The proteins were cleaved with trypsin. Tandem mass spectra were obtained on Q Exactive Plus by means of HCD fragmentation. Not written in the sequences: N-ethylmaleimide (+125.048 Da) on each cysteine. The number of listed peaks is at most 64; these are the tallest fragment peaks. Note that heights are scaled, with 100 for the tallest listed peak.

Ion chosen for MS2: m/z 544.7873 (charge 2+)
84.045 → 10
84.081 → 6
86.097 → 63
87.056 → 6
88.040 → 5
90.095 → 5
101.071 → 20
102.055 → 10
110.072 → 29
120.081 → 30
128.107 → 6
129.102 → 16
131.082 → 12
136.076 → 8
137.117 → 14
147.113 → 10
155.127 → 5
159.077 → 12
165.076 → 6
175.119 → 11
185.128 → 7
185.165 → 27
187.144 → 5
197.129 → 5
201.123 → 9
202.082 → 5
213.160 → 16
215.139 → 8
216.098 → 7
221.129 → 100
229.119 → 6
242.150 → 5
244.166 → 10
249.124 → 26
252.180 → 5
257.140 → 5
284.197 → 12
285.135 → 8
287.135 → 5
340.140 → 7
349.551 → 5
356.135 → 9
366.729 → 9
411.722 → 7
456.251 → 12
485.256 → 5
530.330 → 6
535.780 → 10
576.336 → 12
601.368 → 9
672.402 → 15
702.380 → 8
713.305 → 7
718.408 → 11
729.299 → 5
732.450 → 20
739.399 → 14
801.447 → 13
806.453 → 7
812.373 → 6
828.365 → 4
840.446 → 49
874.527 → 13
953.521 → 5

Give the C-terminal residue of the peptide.
K, lysine.

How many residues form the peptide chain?
9 residues in total.

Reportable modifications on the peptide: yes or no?
Negative.

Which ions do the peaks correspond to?
84.08 (imm(K-NH3)), 86.10 (imm(L/I)), 87.06 (imm(N)), 120.08 (imm(F)), 129.10 (y(1)-H2O), 136.08 (imm(Y)), 147.11 (y(1)), 187.14 (TL-CO internal), 197.13 (TL-H2O internal), 215.14 (TL internal), 216.10 (TN internal), 221.13 (a(2)), 249.12 (b(2)), 411.72 (y(7)-H2O++), 485.26 (y(8)-H2O++), 535.78 (precursor-H2O++), 576.34 (y(5)), 739.40 (y(6)), 840.45 (y(7))

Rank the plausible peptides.
TFTYTNTLK
Confidence: confident
Other possibilities: -

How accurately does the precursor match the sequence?
m/z (calc) = 544.7848; error = +4.7 ppm.

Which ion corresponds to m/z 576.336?
m/z 576.336 represents y(5), namely the last 5 residues (TNTLK), charge 1+.